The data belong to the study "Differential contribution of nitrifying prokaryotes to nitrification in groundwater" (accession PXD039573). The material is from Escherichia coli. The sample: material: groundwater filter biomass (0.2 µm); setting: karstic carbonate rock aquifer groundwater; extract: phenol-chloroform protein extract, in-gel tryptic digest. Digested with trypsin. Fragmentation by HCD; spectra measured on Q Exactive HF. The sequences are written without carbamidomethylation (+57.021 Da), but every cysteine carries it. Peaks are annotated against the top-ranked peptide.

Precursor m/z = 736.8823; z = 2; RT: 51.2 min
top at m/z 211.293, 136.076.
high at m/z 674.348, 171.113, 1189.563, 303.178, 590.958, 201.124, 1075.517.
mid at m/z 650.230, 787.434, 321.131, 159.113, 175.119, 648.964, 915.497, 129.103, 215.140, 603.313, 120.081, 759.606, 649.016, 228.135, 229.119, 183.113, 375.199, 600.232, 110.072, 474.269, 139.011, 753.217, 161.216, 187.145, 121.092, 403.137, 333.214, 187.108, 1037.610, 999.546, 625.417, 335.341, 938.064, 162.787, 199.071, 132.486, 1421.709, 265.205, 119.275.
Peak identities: 175.119 y1 +R, 375.199 y3 +AE, 474.269 y4 +V, 603.313 y5 +Q[Deamidated], 674.348 y6 +A, 787.434 y7 +L, 915.497 y8 +Q, 1075.517 y9 +C, 1189.563 y10 +N, 171.113 b2 +IG, 403.137 internal NCQ
Possible peptides:
- IGLNCQLAQ[Deamidated]VAER 99%
Modified residues: deamidation on Q9
Calculated mass: 1471.7453 Da
Mass error: +3.2 ppm
Share of listed intensity explained: 27%
Bonds covered: 10 of 12
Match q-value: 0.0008
From protein: Beta-galactosidase (lacZ, P00722)
Organism: Escherichia coli
Neutral mass: 1471.750 Da
Order not fixed by the main ion series: I1-G2, A11-E12